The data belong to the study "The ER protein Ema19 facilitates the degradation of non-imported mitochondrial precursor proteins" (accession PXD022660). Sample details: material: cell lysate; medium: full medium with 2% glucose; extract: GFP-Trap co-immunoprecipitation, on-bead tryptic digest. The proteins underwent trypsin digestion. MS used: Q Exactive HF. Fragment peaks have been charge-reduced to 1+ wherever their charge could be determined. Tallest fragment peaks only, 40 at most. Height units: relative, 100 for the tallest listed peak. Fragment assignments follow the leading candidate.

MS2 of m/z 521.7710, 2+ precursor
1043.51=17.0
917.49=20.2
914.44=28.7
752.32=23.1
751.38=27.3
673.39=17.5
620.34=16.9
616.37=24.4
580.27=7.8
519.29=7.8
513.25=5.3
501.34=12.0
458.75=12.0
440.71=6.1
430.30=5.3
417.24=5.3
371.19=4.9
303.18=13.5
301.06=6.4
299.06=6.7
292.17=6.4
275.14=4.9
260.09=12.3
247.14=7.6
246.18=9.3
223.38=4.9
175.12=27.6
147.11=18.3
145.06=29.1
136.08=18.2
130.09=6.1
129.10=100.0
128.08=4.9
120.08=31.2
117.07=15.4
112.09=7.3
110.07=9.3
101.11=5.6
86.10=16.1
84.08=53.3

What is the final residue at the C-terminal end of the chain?
Arginine, written R.

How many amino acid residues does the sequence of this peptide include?
Peptide length = 9 residues.

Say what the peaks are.
  175.12 y1 +R
  519.29 y5
  620.34 y6 +T
  751.38 y7 +M
  914.44 y8 +Y
  292.17 b2 +KY
  275.14 b2-NH3
  101.11 a1
  84.08 K-NH3 immonium
  112.09 R-NH3 immonium
  136.08 Y immonium

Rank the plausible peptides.
KYMTTVSGR
Probability: 0.99

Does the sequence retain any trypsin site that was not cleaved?
The missed-cleavage count is 1, with no cut after K1.

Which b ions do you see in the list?
b2.